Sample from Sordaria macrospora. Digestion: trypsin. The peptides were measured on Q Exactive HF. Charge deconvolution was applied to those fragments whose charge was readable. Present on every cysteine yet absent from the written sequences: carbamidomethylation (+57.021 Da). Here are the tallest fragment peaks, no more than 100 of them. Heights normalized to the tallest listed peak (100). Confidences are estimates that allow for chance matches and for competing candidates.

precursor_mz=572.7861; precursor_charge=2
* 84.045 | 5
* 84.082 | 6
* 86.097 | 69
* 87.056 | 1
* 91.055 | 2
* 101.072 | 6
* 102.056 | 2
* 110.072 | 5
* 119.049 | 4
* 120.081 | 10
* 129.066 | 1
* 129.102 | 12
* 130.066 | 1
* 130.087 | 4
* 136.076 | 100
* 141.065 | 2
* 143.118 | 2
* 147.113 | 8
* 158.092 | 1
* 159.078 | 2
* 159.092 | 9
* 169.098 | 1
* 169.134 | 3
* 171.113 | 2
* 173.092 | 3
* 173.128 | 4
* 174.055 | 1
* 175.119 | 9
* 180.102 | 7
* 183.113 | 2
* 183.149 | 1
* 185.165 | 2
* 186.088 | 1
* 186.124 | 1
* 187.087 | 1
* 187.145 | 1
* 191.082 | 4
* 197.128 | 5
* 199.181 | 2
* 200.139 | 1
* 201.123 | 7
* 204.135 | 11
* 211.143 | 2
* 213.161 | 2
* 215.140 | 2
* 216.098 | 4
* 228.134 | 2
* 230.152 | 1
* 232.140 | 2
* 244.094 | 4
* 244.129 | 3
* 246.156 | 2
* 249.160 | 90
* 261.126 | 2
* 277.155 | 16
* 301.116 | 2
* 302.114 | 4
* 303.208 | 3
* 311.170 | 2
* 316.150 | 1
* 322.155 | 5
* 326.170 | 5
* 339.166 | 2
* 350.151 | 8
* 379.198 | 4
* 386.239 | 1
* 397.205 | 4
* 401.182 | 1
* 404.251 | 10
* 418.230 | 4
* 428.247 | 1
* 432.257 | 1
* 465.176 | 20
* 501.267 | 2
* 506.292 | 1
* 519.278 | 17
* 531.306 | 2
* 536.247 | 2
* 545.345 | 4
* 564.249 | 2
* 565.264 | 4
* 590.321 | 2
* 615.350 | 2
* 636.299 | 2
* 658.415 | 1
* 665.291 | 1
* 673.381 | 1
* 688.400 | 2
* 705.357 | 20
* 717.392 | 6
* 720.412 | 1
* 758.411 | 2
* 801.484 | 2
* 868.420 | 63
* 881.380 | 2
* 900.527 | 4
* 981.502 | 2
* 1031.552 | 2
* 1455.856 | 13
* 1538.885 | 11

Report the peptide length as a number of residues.
9 residues in total.

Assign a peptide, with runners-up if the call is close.
YIYWDVTGK (0.99)

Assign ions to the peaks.
imm(K-NH3) at 84.082, imm(L/I) at 86.097, y1-H2O at 129.102, y1-NH3 at 130.087, imm(Y) at 136.076, internal-TG-H2O at 141.065, y1 at 147.113, internal-TG at 159.078, imm(W) at 159.092, internal-VT-CO at 173.128, internal-VT-H2O at 183.113, y2-H2O at 186.124, internal-VT at 201.123, y2 at 204.135, a2 at 249.160, b2 at 277.155, internal-WD at 302.114, internal-DVT at 316.150, internal-YW-CO at 322.155, internal-YW at 350.151, y4-H2O at 386.239, internal-WDV at 401.182, y4 at 404.251, internal-YWD at 465.176, y5-H2O at 501.267, y5 at 519.278, internal-YWDV at 564.249, y6 at 705.357, y7 at 868.420, y8 at 981.502

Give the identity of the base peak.
m/z 136.076 is identified as imm(Y), representing the immonium ion of tyrosine.